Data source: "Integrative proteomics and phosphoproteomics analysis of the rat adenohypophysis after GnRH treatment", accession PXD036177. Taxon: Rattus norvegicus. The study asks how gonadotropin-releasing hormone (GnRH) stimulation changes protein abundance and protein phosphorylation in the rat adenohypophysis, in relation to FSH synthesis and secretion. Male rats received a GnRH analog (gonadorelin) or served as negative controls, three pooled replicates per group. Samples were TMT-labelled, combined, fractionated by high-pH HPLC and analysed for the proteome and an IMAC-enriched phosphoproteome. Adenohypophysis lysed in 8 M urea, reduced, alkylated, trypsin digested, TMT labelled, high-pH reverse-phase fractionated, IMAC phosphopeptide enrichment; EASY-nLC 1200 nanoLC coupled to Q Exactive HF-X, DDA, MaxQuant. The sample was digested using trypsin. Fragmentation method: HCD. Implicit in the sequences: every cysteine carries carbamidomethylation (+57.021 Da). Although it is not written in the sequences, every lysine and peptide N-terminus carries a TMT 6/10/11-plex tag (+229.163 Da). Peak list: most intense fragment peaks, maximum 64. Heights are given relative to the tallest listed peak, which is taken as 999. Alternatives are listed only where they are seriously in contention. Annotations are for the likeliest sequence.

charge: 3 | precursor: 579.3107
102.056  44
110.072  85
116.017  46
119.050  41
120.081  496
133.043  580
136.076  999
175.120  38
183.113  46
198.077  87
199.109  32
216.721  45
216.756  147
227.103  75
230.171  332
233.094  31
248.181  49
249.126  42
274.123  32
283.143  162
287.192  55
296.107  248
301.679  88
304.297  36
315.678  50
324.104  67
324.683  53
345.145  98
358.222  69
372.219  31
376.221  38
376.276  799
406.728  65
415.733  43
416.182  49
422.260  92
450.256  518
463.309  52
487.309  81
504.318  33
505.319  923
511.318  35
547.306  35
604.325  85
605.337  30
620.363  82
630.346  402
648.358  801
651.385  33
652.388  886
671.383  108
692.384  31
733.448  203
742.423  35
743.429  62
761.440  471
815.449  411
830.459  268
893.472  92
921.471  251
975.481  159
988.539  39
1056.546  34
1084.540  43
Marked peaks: {"376.28": "y(1) +K", "505.32": "y(2) +E", "652.39": "y(3) +F", "815.45": "y(4) +Y", "975.48": "y(5) +C", "287.19": "b(1) +G", "450.26": "b(2) +Y", "547.31": "b(3) +P", "648.36": "b(4) +T", "761.44": "b(5) +I", "921.47": "b(6) +C", "1084.54": "b(7) +Y", "487.31": "y(2)-H2O", "630.35": "b(4)-H2O", "743.43": "b(5)-H2O", "422.26": "a(2)", "620.36": "a(4)", "733.45": "a(5)", "893.47": "a(6)", "1056.55": "a(7)", "199.11": "internal PT", "274.12": "internal IC", "296.11": "internal CY-CO", "324.10": "internal CY", "102.06": "immonium E", "120.08": "immonium F", "133.04": "immonium C(cam)", "136.08": "immonium Y", "230.17": "cleaved tag"}
Possible identities:
#1 GYPTICYFEK	confident
Elemental formula: C76[13C]8H124N14[15N]2O21S
Matched intensity: 80%
Bonds covered: 9 of 9
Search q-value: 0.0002
Source protein: Protein disulfide-isomerase A5 (Pdia5, Q5I0H9)
Residues: 224-233
Protein's organism: Rattus norvegicus
Precursor neutral mass: 1734.910 Da